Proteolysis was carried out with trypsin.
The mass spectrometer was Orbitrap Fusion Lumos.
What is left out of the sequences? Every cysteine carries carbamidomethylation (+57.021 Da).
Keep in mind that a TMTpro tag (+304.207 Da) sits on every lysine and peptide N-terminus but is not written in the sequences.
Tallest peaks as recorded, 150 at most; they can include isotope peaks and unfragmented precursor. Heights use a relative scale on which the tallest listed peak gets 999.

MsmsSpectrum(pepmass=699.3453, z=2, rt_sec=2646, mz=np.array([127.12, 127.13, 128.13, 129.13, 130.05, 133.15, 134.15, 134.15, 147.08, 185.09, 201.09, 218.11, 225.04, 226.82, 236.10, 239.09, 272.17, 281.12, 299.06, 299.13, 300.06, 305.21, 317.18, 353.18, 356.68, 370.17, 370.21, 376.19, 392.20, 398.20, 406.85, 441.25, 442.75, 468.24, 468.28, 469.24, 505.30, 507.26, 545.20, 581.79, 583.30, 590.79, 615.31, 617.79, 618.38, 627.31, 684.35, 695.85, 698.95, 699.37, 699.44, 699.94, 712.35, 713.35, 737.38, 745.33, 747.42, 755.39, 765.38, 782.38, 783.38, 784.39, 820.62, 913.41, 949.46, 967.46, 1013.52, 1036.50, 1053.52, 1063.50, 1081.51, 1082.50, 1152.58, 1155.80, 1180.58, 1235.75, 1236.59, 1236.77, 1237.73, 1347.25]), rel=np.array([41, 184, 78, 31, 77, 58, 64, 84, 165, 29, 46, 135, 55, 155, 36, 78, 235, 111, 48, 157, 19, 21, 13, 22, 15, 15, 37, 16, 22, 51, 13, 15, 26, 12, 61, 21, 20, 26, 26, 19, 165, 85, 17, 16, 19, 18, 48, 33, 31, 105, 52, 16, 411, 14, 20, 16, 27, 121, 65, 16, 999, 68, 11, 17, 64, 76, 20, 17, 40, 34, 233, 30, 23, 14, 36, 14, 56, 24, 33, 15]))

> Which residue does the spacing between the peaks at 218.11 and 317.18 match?
The spacing comes out at 99.07. That corresponds to valine (V), residue mass 99.07.

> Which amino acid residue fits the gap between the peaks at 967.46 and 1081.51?
A difference of 114.05 is observed; it matches asparagine (N), residue mass 114.04.

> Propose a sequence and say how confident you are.
YDEAPSNVAQ (high, 99%)

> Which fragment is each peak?
tag reporter = 127.12, tag reporter = 127.13, tag reporter = 128.13, tag reporter = 129.13, tag reporter = 133.15, tag reporter = 134.15, tag reporter = 134.15, y1+ = 147.08, internal PS = 185.09, y2-NH3+ = 201.09, y2+ = 218.11, internal PSN-H2O = 281.12, internal PSN = 299.13, whole tag = 305.21, y3+ = 317.18, internal APSN = 370.17, internal PSNV = 398.20, b1+ = 468.28, internal PSNVA = 469.24, b2+ = 583.30, y6+ = 615.31, a3+ = 684.35, b3+ = 712.35, b3+ iso1 = 713.35, a4+ = 755.39, b4-H2O+ = 765.38, b4+ = 783.38, b4+ iso1 = 784.39, b6-H2O+ = 949.46, b6+ = 967.46, a7+ = 1053.52, b7-H2O+ = 1063.50, b7+ = 1081.51, b7+ iso1 = 1082.50, a8+ = 1152.58, b8+ = 1180.58

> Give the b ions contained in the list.
b1, b2, b3, b4, b6, b7 and b8.

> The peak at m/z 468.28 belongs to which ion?
The ion at m/z 468.28 is b1+, corresponding to the first residue (Y), charge 1+.